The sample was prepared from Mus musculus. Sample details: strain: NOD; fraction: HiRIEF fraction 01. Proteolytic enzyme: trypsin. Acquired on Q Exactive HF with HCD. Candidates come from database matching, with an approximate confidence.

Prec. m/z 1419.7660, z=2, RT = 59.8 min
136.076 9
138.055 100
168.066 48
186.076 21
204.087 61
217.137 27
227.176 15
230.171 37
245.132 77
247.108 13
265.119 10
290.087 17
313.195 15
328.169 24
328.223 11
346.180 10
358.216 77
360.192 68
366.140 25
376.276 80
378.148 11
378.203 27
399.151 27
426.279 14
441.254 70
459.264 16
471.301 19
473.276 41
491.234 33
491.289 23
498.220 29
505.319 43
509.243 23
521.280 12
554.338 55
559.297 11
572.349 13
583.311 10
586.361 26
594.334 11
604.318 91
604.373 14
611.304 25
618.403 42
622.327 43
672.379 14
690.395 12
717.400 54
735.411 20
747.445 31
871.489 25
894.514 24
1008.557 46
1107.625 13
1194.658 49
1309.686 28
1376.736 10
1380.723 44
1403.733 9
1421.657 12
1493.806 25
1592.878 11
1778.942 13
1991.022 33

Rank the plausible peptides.
1. MLIYTILPDGEVIADSVNFEIEK(tmt), 0.90

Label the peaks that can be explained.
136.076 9 Y immonium
138.055 100 ?
168.066 48 ?
186.076 21 ?
204.087 61 ?
217.137 27 a2
227.176 15 internal LI
230.171 37 tag ion
245.132 77 b2
247.108 13 internal YT-18
265.119 10 internal YT
290.087 17 ?
313.195 15 ?
328.169 24 ?
328.223 11 internal TIL
346.180 10 ?
358.216 77 b3
360.192 68 internal IYT-18
366.140 25 ?
376.276 80 y1
378.148 11 ?
378.203 27 internal IYT
399.151 27 internal PDGE
426.279 14 ?
441.254 70 ?
459.264 16 ?
471.301 19 ?
473.276 41 ?
491.234 33 ?
491.289 23 internal LIYT
498.220 29 internal PDGEV
505.319 43 y2
509.243 23 ?
521.280 12 b4
554.338 55 ?
559.297 11 ?
572.349 13 ?
583.311 10 ?
586.361 26 ?
594.334 11 a5
604.318 91 b5-18
604.373 14 ?
611.304 25 internal PDGEVI
618.403 42 y3
622.327 43 b5
672.379 14 ?
690.395 12 ?
717.400 54 b6-18
735.411 20 b6
747.445 31 y4
871.489 25 ?
894.514 24 y5
1008.557 46 y6
1107.625 13 y7
1194.658 49 y8
1309.686 28 y9
1376.736 10 ?
1380.723 44 y10
1403.733 9 ?
1421.657 12 ?
1493.806 25 y11
1592.878 11 y12
1778.942 13 y14
1991.022 33 y16

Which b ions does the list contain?
b2, b3, b4, b5 and b6.

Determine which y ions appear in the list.
y1, y2, y3, y4, y5, y6, y7, y8, y9, y10, y11, y12, y14 and y16.

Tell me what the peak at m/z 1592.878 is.
mz=1592.878; ion=y12; description=the last 12 residues (VIADSVNFEIEK), charge 1+

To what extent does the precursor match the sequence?
theoretical_mz=1419.7560; error=+7.0 ppm.